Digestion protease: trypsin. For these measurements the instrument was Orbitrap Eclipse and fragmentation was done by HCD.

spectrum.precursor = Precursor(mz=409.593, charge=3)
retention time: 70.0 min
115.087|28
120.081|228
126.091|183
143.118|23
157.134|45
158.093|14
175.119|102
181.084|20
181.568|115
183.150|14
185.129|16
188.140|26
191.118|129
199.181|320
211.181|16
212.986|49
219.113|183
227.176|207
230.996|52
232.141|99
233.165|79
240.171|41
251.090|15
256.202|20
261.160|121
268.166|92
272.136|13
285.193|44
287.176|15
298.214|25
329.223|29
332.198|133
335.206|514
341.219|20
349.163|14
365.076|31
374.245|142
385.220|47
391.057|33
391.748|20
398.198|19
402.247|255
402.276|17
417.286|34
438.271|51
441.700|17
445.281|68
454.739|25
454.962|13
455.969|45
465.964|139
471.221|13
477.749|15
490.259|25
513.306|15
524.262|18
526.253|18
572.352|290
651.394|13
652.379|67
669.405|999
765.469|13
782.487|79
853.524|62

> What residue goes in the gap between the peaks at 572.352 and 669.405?
The spacing of 97.053 matches proline (P), whose residue mass is 97.053.

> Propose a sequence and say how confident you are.
LLFAIPK[+42.0106]K[+42.0106]GR (90%)

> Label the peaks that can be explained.
Imm-F (120.081); Imm-K(ac)-NH3 (126.091); Imm-K(ac) (143.118); int. AI-CO (157.134); y1-NH3 (158.093); y1 (175.119); int. AI (185.129); int. FA-CO (191.118); a2 (199.181); int. FA (219.113); b2 (227.176); y2 (232.141); int. LF-CO (233.165); int. PK[+42.0106]-CO (240.171); int. LF (261.160); int. PK[+42.0106] (268.166); int. LFA (332.198); y5²⁺ (335.206); int. K[+42.0106]K[+42.0106] (341.219); b3 (374.245); y3-NH3 (385.220); y6²⁺ (391.748); y3 (402.247); a4 (417.286); int. PK[+42.0106]K[+42.0106] (438.271); b4 (445.281); y4 (572.352); y5-NH3 (652.379); y5 (669.405); y6-NH3 (765.469); y6 (782.487); y7 (853.524)

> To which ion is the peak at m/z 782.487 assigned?
m/z 782.487 = y6; the last 6 residues (IPKKGR), charge 1+.

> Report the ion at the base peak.
The ion y5 gives the peak at m/z 669.405; it corresponds to the last 5 residues (PKKGR), charge 1+.